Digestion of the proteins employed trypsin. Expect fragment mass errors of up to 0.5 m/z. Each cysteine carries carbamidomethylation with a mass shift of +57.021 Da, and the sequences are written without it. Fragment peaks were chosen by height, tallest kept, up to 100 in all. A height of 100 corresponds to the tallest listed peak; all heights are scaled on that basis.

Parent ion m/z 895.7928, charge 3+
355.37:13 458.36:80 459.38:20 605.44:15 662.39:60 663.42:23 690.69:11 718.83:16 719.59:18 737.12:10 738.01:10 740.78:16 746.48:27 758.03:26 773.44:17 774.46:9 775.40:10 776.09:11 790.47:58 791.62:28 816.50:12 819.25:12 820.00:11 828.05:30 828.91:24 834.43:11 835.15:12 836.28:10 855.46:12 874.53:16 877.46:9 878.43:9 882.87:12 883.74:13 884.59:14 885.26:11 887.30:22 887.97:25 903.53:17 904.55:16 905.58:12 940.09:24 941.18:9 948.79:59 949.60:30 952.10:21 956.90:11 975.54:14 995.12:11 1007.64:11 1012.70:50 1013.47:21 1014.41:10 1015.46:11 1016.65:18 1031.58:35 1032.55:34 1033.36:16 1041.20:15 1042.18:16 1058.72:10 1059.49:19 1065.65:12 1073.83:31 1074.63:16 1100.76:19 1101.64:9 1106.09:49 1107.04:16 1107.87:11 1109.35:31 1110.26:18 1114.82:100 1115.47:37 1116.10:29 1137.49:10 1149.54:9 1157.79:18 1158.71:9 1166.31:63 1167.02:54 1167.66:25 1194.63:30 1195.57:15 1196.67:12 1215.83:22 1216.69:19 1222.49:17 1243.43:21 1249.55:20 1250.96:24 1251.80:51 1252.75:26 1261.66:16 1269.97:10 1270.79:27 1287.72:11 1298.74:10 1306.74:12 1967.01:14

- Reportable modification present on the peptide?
  None.

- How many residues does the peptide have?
  Number of residues: 25.

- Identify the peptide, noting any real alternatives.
  IAAVNADEHQSLGGQYQIQGFPTIK
Estimated confidence: 99%

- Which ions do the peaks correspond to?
  - b4+, 355.37
- y4+, 458.36
- y4+ 13C, 459.38
- y5+, 605.44
- y6+, 662.39
- y6+ 13C, 663.42
- y12++, 690.69
- y13++, 718.83
- b15++, 746.48
- y7-NH3+, 773.44
- y7-NH3+ 13C, 774.46
- y14++, 775.40
- y7+, 790.47
- y7+ 13C, 791.62
- b16++, 828.05
- y16++ or b17-H2O++, 882.87
- y8+, 903.53
- b18++, 948.79
- b19++, 1012.70
- y9+, 1031.58
- b20++, 1041.20
- y19++, 1073.83
- y20++, 1109.35
- b21++, 1114.82
- y21++, 1166.31
- y10+, 1194.63
- y10+ 13C, 1195.57
- y22++, 1215.83
- b12+, 1249.55
- b13+, 1306.74